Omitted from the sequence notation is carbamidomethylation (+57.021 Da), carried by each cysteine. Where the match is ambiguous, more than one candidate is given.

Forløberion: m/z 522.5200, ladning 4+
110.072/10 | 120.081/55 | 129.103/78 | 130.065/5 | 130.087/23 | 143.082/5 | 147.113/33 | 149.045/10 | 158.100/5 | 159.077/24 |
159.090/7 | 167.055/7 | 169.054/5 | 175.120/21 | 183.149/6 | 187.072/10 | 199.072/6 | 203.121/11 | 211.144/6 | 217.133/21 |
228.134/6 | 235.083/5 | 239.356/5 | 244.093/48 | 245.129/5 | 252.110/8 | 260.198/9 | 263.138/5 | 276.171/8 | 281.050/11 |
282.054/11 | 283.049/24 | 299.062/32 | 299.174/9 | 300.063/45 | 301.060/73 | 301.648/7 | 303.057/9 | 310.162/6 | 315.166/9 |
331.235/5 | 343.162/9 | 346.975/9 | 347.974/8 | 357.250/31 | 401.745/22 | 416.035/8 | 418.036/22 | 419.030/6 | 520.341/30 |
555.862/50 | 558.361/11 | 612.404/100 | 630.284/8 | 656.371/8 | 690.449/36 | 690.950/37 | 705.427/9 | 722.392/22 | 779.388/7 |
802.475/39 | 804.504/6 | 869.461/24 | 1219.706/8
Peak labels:
H immonium	110.072
F immonium	120.081
y1-H2O	129.103
y1-NH3	130.087
y1	147.113
y2	260.198
y3	357.250
Ranking:
  [Acetyl]-MTM[Oxidation]RERNQIFHEVPLK (prob. 30%)
  [Acetyl]-M[Oxidation]TMRERNQIFHEVPLK (prob. 25%)
Neutral mass: 2086.051 Da

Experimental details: Species sampled: Homo sapiens. Peptides were generated by digestion with trypsin. The technique used to fragment the peptides was HCD.